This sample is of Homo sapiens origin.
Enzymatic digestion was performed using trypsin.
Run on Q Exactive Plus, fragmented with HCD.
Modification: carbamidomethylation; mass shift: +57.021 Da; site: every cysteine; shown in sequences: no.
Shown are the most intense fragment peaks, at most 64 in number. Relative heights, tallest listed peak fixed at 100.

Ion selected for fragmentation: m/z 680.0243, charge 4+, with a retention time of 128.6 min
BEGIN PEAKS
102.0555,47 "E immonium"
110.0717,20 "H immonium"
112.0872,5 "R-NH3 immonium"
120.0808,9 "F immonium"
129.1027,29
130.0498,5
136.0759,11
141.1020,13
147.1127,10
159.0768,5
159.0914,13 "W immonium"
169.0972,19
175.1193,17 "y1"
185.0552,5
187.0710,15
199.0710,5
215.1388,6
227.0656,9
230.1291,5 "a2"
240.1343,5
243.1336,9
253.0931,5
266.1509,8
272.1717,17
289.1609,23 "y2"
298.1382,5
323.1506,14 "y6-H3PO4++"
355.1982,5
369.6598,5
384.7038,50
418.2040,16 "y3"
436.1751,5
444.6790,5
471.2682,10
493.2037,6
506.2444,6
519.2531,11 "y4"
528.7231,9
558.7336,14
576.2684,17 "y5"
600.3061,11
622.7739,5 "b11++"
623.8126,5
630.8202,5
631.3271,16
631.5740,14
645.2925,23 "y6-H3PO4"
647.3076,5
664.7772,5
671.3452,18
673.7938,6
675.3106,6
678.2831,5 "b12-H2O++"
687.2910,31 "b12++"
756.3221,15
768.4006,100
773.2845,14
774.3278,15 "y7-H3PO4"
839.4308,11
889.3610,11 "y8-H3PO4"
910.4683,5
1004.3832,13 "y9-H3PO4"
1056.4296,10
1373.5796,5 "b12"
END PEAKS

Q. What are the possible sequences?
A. WAHDKFSGEEGEIEDDES(ph)GTENR
Reliability: firm, 99%

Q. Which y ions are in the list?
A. y1, y2, y3, y4 and y5.

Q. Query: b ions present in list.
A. b11 and b12.

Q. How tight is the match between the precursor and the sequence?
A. m/z calculated: 680.0213. Resulting error: +4.4 ppm.